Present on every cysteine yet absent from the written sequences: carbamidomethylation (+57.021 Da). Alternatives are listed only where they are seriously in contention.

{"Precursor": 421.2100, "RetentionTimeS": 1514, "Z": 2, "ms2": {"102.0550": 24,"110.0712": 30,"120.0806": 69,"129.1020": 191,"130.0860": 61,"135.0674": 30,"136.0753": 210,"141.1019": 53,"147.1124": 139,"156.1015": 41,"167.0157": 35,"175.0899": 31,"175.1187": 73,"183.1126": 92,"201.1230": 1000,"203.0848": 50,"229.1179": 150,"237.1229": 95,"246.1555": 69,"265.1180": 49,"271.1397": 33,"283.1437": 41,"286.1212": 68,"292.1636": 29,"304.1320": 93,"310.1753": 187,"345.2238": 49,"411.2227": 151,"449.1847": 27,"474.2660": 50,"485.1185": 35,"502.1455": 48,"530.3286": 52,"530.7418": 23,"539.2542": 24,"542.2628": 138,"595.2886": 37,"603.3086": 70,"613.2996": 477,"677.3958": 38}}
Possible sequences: {"DLAMTYK": "very strong, 99%"}
Modifications: none; Molecular formula: C37H60N8O12S; Precursor mass error: +0.4 ppm; Share of listed intensity explained: 76%; Protein match: Nuclear distribution protein nudE homolog 1 (NDE1, Q9NXR1); Protein's organism: Homo sapiens; Observed mass: 840.405 Da
Peaks accounted for: 201.1230 = a_2; 613.2996 = y_5; 136.0753 = imm. Y; 129.1020 = y_1-H2O; 310.1753 = y_2; 411.2227 = y_3; 229.1179 = b_2; 147.1124 = y_1; 542.2628 = y_4; 237.1229 = internal-TY-CO; 304.1320 = internal-AMT; 286.1212 = internal-AMT-H2O; 130.0860 = y_1-NH3; 203.0848 = internal-AM; 265.1180 = internal-TY; 595.2886 = y_5-H2O; 175.0899 = internal-AM-CO; 292.1636 = y_2-H2O

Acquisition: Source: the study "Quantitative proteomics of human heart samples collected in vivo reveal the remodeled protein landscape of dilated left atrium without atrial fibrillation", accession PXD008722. Sampled organism(s): Homo sapiens. Conditions of this sample: material: right atrium biopsy; clinical group: mitral valve regurgitation; fraction: 11. Proteins were cut into peptides with trypsin. Instrument: Q Exactive (fragmentation by HCD).